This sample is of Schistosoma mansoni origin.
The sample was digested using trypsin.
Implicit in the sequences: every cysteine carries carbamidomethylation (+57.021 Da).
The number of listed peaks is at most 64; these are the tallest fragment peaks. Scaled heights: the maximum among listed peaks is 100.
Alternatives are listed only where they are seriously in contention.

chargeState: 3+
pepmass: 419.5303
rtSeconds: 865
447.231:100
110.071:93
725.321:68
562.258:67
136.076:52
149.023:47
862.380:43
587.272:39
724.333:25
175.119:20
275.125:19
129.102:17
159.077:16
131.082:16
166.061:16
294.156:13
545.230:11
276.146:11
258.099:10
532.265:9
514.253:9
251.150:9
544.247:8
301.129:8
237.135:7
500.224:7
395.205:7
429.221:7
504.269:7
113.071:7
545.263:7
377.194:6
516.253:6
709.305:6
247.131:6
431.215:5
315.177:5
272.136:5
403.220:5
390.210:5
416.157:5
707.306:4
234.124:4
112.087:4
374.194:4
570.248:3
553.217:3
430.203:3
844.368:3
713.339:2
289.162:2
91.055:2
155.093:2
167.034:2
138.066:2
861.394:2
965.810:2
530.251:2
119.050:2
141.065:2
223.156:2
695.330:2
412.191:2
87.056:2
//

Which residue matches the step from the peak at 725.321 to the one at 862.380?
The gap amounts to 137.059; the matching residue is histidine (H) at residue mass 137.059.

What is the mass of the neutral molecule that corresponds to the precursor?
The expression (m/z − 1.00728) × 3 evaluates to 1255.569 Da.

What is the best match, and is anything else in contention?
* TGVHHYN[Deamidated]GTNR - confident, 99%

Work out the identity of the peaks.
87.056 is imm. N, 110.071 is imm. H, 112.087 is imm. R-NH3, 131.082 is a2+, 136.076 is imm. Y, 141.065 is b2-H2O+, 159.077 is b2+, 175.119 is y1+, 237.135 is internal VH, 247.131 is internal HH-CO, 272.136 is y2-NH3+, 275.125 is internal HH, 289.162 is y2+, 294.156 is internal GVH, 301.129 is internal HY, 374.194 is internal VHH, 377.194 is b4-H2O+, 390.210 is y3+, 395.205 is b4+, 416.157 is internal HYN[Deamidated], 429.221 is y4-H2O+, 430.203 is y4-NH3+, 431.215 is internal GVHH, 447.231 is y4+, 500.224 is y8++, 504.269 is a5+, 514.253 is b5-H2O+, 532.265 is b5+, 544.247 is y5-H2O+, 545.230 is y5-NH3+, 553.217 is internal HHYN[Deamidated], 562.258 is y5+, 695.330 is b6+, 707.306 is y6-H2O+, 725.321 is y6+, 844.368 is y7-H2O+, 862.380 is y7+

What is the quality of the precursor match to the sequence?
The calculated m/z equals 419.5304; accordingly, the error equals -0.3 ppm.

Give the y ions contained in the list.
y1, y2, y3, y4, y5, y6, y7 and y8.

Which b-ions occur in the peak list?
b2, b4, b5 and b6.

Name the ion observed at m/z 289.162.
That peak, m/z 289.162, is y2+: the last 2 residues (NR), charge 1+.